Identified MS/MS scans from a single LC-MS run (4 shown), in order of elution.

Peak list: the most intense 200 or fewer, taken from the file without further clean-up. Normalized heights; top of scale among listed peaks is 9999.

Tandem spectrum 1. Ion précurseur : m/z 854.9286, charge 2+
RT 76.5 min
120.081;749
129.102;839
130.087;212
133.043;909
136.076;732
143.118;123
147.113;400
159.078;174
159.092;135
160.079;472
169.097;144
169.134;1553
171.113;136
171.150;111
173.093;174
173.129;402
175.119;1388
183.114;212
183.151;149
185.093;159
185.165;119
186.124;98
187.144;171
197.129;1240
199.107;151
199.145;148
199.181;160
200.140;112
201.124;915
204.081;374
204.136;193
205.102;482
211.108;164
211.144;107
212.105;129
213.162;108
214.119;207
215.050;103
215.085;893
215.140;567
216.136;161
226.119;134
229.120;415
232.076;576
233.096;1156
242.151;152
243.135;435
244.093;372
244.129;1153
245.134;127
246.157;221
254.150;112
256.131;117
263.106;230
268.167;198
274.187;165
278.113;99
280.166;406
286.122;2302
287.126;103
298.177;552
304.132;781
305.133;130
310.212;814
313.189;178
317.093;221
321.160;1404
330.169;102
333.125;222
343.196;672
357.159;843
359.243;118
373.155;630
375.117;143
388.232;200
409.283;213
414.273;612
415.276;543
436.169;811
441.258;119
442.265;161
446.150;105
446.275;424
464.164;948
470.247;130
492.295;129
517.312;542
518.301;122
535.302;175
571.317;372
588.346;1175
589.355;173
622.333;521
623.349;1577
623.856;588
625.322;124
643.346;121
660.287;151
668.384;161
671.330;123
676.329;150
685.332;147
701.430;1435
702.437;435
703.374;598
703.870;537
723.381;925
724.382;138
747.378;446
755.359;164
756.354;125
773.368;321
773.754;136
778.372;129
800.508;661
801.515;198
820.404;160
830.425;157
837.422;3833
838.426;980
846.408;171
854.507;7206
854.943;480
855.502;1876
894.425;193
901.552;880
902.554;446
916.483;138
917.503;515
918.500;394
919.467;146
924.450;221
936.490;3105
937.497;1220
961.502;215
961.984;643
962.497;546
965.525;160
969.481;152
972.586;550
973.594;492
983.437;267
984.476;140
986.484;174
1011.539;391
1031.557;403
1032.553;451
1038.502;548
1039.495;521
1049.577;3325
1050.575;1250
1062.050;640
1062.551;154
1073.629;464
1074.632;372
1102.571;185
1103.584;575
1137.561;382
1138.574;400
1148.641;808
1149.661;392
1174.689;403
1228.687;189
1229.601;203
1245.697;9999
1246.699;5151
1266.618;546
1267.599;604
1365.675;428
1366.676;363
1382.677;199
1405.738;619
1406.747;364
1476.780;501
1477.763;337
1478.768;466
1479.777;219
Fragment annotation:
* 175.119 = y1 +R
* 274.187 = y2 +V
* 388.232 = y3 +N
* 535.302 = y4 +F
* 622.333 = y5 +S
* 723.381 = y6 +T
* 837.422 = y7 +N
* 936.490 = y8 +V
* 1049.577 = y9 +L
* 1148.641 = y10 +V
* 1245.697 = y11 +P
* 623.349 = y11++
* 1405.738 = y12 +C(cam)
* 703.374 = y12++
* 1476.780 = y13 +A
* 233.096 = b2 +MT
* 304.132 = b3 +A
* 464.164 = b4 +C(cam)
* 660.287 = b6 +PV
* 773.368 = b7 +L
* 986.484 = b9 +VN
* 820.404 = y7-NH3
* 919.467 = y8-NH3
* 1031.557 = y9-H2O
* 1032.553 = y9-NH3
* 1228.687 = y11-NH3
* 215.085 = b2-H2O
* 286.122 = b3-H2O
* 446.150 = b4-H2O
* 755.359 = b7-H2O
* 205.102 = a2
* 436.169 = a4
* 846.408 = precursor-NH3++
* 169.134 = internal PV-CO
* 173.093 = internal TA
* 185.165 = internal VL-CO
* 186.124 = internal VN-CO
* 197.129 = internal PV
* 204.081 = internal AC(cam)-CO
* 213.162 = internal VL
* 214.119 = internal VN
* 232.076 = internal AC(cam)
* 310.212 = internal PVL
* 333.125 = internal TAC(cam)
* 357.159 = internal C(cam)PV
* 409.283 = internal PVLV
* 470.247 = internal C(cam)PVL
* 120.081 = F immonium
* 133.043 = C(cam) immonium
* 287.126 = b3-H2O isotope
* 305.133 = b3 isotope
* 623.856 = y11++ isotope
* 703.870 = y12++ isotope
* 724.382 = y6 isotope
* 838.426 = y7 isotope
* 937.497 = y8 isotope
* 1050.575 = y9 isotope
* 1246.699 = y11 isotope
* 1406.747 = y12 isotope
Peptide: MTAC(cam)PVLVNTSFNVR
Match probability: 99%
Chemical formula: C73H121N21O22S2 | Error: -0.6 ppm | Order not fixed by the main ion series: M1-T2

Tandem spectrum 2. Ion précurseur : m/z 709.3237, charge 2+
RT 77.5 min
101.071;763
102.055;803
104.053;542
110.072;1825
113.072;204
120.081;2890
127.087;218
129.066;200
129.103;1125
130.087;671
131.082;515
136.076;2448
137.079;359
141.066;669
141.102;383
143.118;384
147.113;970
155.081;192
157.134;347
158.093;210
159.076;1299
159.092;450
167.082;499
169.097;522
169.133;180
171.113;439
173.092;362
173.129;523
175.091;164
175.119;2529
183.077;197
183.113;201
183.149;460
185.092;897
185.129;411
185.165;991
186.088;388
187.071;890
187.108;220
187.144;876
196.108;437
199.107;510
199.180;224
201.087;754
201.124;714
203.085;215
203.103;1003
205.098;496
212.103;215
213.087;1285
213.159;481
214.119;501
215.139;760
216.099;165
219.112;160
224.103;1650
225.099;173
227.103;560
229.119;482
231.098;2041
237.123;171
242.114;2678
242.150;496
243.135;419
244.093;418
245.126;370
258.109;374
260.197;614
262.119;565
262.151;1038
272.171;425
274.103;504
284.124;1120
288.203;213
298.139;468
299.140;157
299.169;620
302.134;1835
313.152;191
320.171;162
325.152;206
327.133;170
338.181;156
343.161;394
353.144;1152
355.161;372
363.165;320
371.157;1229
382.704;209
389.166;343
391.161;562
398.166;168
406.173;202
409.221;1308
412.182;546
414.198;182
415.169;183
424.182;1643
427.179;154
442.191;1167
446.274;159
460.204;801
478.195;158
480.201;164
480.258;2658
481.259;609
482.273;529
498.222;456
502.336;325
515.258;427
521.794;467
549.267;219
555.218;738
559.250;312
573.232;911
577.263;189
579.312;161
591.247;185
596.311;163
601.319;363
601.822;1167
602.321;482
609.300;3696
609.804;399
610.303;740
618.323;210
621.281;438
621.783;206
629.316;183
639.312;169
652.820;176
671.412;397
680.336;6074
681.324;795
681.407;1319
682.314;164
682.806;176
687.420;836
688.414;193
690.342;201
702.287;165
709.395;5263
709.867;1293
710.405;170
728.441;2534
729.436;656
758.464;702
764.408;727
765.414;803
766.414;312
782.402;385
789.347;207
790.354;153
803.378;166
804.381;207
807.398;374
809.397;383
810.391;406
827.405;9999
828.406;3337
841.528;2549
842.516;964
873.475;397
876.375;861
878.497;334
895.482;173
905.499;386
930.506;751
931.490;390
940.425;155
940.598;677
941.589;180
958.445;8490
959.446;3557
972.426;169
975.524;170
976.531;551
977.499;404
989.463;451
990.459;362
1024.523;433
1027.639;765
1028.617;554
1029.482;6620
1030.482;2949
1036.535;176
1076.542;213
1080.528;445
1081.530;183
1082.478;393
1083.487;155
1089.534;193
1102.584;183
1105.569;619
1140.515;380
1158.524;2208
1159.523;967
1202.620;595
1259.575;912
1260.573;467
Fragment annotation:
* 175.119 = y1 +R
* 262.151 = y2 +S
* 409.221 = y3 +F
* 480.258 = y4 +A
* 609.300 = y5 +E
* 680.336 = y6 +A
* 827.405 = y7 +F
* 958.445 = y8 +M
* 1029.482 = y9 +A
* 1158.524 = y10 +E
* 1259.575 = y11 +T
* 159.076 = b2 +GT
* 389.166 = b4 +TE
* 460.204 = b5 +A
* 591.247 = b6 +M
* 158.093 = y1-NH3
* 245.126 = y2-NH3
* 809.397 = y7-H2O
* 1140.515 = y10-H2O
* 621.281 = y11-H2O++
* 141.066 = b2-H2O
* 242.114 = b3-H2O
* 371.157 = b4-H2O
* 442.191 = b5-H2O
* 573.232 = b6-H2O
* 131.082 = a2
* 173.092 = internal EA-CO
* 175.091 = internal AM-CO
* 183.077 = internal EA-H2O
* 185.092 = internal TT-H2O
* 201.087 = internal EA
* 203.085 = internal AM
* 203.103 = internal TT
* 213.087 = internal TE-H2O
* 219.112 = internal FA
* 231.098 = internal TE
* 284.124 = internal TEA-H2O
* 302.134 = internal TEA
* 102.055 = E immonium
* 104.053 = M immonium
* 120.081 = F immonium
* 481.259 = y4 isotope
* 610.303 = y5 isotope
* 621.783 = y11-H2O++ isotope
* 828.406 = y7 isotope
* 959.446 = y8 isotope
* 1030.482 = y9 isotope
* 1159.523 = y10 isotope
* 1260.573 = y11 isotope
Peptide: GTTEAMFAEAFSR
Match probability: 99%
Chemical formula: C61H92N16O21S | Error: -1.1 ppm | Order not fixed by the main ion series: G1-T2

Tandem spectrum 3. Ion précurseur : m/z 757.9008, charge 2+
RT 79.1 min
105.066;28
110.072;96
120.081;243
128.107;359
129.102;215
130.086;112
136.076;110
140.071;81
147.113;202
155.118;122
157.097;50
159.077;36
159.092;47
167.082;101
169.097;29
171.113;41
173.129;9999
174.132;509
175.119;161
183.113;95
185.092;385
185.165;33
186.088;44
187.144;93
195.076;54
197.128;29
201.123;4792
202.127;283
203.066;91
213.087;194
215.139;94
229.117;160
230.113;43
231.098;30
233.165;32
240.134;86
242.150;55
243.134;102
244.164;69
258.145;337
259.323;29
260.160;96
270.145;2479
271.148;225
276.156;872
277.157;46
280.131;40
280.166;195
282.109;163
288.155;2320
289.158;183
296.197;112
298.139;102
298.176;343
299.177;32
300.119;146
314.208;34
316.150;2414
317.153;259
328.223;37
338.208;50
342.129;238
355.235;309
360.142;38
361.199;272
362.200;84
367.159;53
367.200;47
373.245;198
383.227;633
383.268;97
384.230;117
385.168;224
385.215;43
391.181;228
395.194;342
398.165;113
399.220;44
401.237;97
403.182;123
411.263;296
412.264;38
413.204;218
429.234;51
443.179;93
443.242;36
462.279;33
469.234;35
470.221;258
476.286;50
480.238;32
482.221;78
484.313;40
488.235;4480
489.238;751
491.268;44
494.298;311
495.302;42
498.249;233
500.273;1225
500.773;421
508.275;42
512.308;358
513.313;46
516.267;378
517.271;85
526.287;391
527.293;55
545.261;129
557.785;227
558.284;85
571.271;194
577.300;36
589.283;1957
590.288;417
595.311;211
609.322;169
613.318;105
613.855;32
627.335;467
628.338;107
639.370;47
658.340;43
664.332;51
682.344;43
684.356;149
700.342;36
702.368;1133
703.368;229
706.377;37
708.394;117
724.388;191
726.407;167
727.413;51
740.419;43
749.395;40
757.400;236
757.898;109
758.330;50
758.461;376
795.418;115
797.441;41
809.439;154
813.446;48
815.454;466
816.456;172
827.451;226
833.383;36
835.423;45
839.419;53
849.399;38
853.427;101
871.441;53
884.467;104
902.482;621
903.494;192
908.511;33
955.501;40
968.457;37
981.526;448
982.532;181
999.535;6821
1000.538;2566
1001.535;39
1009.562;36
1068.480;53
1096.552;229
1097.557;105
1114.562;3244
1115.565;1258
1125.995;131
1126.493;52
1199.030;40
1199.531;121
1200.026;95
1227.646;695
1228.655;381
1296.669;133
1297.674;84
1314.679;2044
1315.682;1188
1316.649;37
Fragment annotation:
* 147.113 = y1 +K
* 276.156 = y2 +E
* 391.181 = y3 +D
* 488.235 = y4 +P
* 589.283 = y5 +T
* 702.368 = y6 +L
* 815.454 = y7 +L
* 902.482 = y8 +S
* 999.535 = y9 +P
* 500.273 = y9++
* 1114.562 = y10 +D
* 557.785 = y10++
* 1227.646 = y11 +I
* 1314.679 = y12 +S
* 201.123 = b2 +SI
* 288.155 = b3 +S
* 401.237 = b4 +I
* 516.267 = b5 +D
* 613.318 = b6 +P
* 129.102 = y1-H2O
* 130.086 = y1-NH3
* 258.145 = y2-H2O
* 470.221 = y4-H2O
* 571.271 = y5-H2O
* 684.356 = y6-H2O
* 797.441 = y7-H2O
* 399.220 = y7-H2O++
* 884.467 = y8-H2O
* 981.526 = y9-H2O
* 491.268 = y9-H2O++
* 1096.552 = y10-H2O
* 1296.669 = y12-H2O
* 183.113 = b2-H2O
* 270.145 = b3-H2O
* 383.227 = b4-H2O
* 595.311 = b6-H2O
* 682.344 = b7-H2O
* 795.418 = b8-H2O
* 908.511 = b9-H2O
* 1009.562 = b10-H2O
* 173.129 = a2
* 260.160 = a3
* 373.245 = a4
* 749.395 = precursor-NH3++
* 757.898 = precursor++
* 157.097 = internal PS-CO
* 167.082 = internal PS-H2O
* 185.092 = internal PS
* 187.144 = internal LT-CO
* 197.128 = internal LT-H2O
* 213.087 = internal DP
* 215.139 = internal LT
* 229.117 = internal ID
* 280.166 = internal PSL-H2O
* 282.109 = internal DPS-H2O
* 296.197 = internal ISI-H2O
* 298.139 = internal SID-H2O
* 298.176 = internal PSL
* 300.119 = internal DPS
* 314.208 = internal ISI
* 316.150 = internal SID
* 328.223 = internal LLT
* 342.129 = internal PDE
* 411.263 = internal PSLL
* 413.204 = internal SIDP
* 429.234 = internal ISID
* 443.179 = internal TPDE
* 512.308 = internal PSLLT
* 174.132 = a2 isotope
* 202.127 = b2 isotope
* 271.148 = b3-H2O isotope
* 277.157 = y2 isotope
* 289.158 = b3 isotope
* 299.177 = internal PSL isotope
* 317.153 = internal SID isotope
* 384.230 = b4-H2O isotope
* 412.264 = internal PSLL isotope
* 489.238 = y4 isotope
* 500.773 = y9++ isotope
* 513.313 = internal PSLLT isotope
* 517.271 = b5 isotope
* 558.284 = y10++ isotope
* 590.288 = y5 isotope
* 703.368 = y6 isotope
* 816.456 = y7 isotope
* 982.532 = y9-H2O isotope
* 1000.538 = y9 isotope
* 1001.535 = y9 2nd isotope
* 1097.557 = y10-H2O isotope
* 1115.565 = y10 isotope
* 1228.655 = y11 isotope
* 1297.674 = y12-H2O isotope
* 1315.682 = y12 isotope
Peptide: SISIDPSLLTPDEK
Match probability: 99%
Chemical formula: C66H111N15O25 | Error: -0.3 ppm | From protein: Nucleoid-associated protein F7D13_14305 (F7D13_14305, A0ABX6EMT7) | Order not fixed by the main ion series: S1-I2

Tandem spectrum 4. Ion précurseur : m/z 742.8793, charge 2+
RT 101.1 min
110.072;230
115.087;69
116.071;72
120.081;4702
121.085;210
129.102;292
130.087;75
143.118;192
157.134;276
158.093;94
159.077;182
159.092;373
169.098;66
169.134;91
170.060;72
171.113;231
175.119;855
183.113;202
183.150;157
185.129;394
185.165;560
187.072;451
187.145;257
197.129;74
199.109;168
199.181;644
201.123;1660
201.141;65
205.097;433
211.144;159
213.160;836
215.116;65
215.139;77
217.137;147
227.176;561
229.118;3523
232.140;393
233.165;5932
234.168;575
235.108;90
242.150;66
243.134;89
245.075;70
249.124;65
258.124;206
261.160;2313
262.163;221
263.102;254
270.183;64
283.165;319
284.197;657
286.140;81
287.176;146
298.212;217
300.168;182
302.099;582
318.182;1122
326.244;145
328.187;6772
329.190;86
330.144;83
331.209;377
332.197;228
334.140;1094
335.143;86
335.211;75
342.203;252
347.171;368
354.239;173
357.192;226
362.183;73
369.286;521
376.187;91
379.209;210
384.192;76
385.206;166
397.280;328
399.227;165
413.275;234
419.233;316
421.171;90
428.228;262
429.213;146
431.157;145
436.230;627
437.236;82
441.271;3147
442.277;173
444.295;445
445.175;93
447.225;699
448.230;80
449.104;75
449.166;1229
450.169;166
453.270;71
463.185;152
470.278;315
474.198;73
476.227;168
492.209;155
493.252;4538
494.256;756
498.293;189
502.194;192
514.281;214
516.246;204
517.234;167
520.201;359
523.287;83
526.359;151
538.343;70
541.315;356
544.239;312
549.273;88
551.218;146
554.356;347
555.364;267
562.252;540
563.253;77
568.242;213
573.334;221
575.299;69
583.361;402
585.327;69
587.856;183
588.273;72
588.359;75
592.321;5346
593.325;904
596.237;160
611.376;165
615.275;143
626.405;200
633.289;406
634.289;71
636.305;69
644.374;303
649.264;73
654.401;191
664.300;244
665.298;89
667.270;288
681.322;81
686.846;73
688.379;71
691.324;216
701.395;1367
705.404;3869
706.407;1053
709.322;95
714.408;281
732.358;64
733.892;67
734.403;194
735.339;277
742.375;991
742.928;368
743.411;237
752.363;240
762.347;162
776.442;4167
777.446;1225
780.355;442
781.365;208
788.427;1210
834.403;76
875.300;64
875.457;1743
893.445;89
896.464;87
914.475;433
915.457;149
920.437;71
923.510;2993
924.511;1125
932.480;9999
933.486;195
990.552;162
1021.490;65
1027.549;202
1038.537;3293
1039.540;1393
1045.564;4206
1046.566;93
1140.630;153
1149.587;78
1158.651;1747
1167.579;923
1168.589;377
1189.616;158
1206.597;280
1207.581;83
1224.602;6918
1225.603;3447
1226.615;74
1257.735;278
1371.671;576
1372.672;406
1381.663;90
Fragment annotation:
* 175.119 = y1 +R
* 232.140 = y2 +G
* 379.209 = y3 +F
* 436.230 = y4 +G
* 493.252 = y5 +G
* 592.321 = y6 +V
* 705.404 = y7 +I
* 776.442 = y8 +A
* 923.510 = y9 +F
* 1038.537 = y10 +D
* 1167.579 = y11 +E
* 1224.602 = y12 +G
* 1371.671 = y13 +F
* 261.160 = b2 +LF
* 318.182 = b3 +G
* 447.225 = b4 +E
* 562.252 = b5 +D
* 709.322 = b6 +F
* 780.355 = b7 +A
* 893.445 = b8 +I
* 158.093 = y1-NH3
* 215.116 = y2-NH3
* 362.183 = y3-NH3
* 476.227 = y5-NH3
* 575.299 = y6-NH3
* 688.379 = y7-NH3
* 1206.597 = y12-H2O
* 1207.581 = y12-NH3
* 300.168 = b3-H2O
* 429.213 = b4-H2O
* 544.239 = b5-H2O
* 762.347 = b7-H2O
* 233.165 = a2
* 419.233 = a4
* 681.322 = a6
* 752.363 = a7
* 157.134 = internal AI-CO
* 159.077 = internal GE-CO
* 185.129 = internal AI
* 185.165 = internal IV-CO
* 187.072 = internal GE
* 205.097 = internal FG
* 213.160 = internal IV
* 235.108 = internal DF-CO
* 245.075 = internal ED
* 263.102 = internal DF
* 270.183 = internal IVG
* 284.197 = internal AIV
* 302.099 = internal GED
* 332.197 = internal FAI
* 334.140 = internal FGE
* 449.166 = internal FGED
* 463.185 = internal EDFA
* 120.081 = F immonium
* 121.085 = F immonium isotope
* 234.168 = a2 isotope
* 262.163 = b2 isotope
* 335.143 = internal FGE isotope
* 437.236 = y4 isotope
* 448.230 = b4 isotope
* 450.169 = internal FGED isotope
* 494.256 = y5 isotope
* 563.253 = b5 isotope
* 593.325 = y6 isotope
* 706.407 = y7 isotope
* 777.446 = y8 isotope
* 781.365 = b7 isotope
* 924.511 = y9 isotope
* 1039.540 = y10 isotope
* 1168.589 = y11 isotope
* 1225.603 = y12 isotope
* 1226.615 = y12 2nd isotope
* 1372.672 = y13 isotope
Peptide: LFGEDFAIVGGFGR
Match probability: 99%
Chemical formula: C70H101N17O19 | Error: -1.3 ppm | From protein: Acetyl-coenzyme A carboxylase carboxyl transferase subunit alpha (accA, A0ABX6EEH4) | Order not fixed by the main ion series: none
Probably co-isolated: DIVLIGSSGAELGVR (2+, m/z 743.42): b2 229.118, b3 328.187, y3 331.209, b4 441.271, y4 444.295, b5 554.356, y5 573.334, b6 611.376, y6 644.374, y7 701.395, y8 788.427, y9 875.457, y10 932.480, y11 1045.564, y12 1158.651

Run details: The sample under study is from Methylocystis hydrogenophila. Recorded for this sample: strain: SC2; material: cells. Proteins were proteolysed with trypsin. Spectrometer: Q Exactive.